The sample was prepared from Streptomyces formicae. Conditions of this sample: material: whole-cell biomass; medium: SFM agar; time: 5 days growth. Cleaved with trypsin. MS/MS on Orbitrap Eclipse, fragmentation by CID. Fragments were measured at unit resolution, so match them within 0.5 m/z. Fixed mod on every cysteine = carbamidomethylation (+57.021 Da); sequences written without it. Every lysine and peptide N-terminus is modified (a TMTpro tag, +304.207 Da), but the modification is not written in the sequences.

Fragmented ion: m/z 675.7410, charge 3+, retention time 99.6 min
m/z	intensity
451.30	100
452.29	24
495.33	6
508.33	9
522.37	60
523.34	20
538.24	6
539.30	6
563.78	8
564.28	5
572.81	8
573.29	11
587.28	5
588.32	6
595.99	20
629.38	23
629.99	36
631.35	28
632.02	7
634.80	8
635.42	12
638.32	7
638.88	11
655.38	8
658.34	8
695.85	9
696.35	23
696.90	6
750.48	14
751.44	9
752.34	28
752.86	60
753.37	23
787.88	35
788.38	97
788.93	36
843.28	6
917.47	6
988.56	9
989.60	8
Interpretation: LGLSEIASSLDLAK (very high)
Mods: only the fixed ones
Chemical formula: C78[13C]14H159N17[15N]4O28
Theoretical neutral mass: 2024.2015 Da
Explained intensity: 60%
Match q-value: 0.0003
Measured neutral mass: 2024.201 Da
Order not fixed by the main ion series: L1-L3, S4-I6, S9-L10
Peak assignments: 451.30 [y1], 452.29 [y1 M+1], 522.37 [y2], 523.34 [y2 M+1], 538.24 [b8^2+], 572.81 [b9-18^2+], 588.32 [b3], 629.38 [b10-18^2+], 635.42 [y3], 638.88 [b10^2+], 696.35 [b11^2+], 750.48 [y4], 751.44 [y4 M+1], 752.86 [b12^2+], 788.38 [b13^2+], 917.47 [b6], 988.56 [b7]